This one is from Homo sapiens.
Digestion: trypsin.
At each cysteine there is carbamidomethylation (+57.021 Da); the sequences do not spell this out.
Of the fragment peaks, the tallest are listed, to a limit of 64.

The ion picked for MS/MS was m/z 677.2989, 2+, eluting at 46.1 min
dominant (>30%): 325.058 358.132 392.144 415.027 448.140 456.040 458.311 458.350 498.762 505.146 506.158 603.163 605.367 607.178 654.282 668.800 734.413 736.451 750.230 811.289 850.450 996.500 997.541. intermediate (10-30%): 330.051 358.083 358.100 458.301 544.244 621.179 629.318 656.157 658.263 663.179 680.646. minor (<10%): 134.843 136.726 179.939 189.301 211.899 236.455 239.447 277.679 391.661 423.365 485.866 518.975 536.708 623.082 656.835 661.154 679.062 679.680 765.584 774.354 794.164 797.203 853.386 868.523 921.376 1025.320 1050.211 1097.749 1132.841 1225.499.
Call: GGY[Phospho]FDEFGIIR (0.99)
Error: +2.2 ppm
Cleavages seen: 5 of 10
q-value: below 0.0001
Protein: Glucose-6-phosphate 1-dehydrogenase (G6PD, P11413)
Location: 247-257
Residues whose order the peaks leave open: G1-Y3, G8-R11
Marked peaks:
ion	m/z
y(4)	458.31
y(5) +F	605.37
y(6) +E	734.41
y(8) +FD	996.50
y(8)(2+)	498.76
b(3) +GGY[Phospho]	358.08
b(4) +F	505.15
int(FDE)	392.14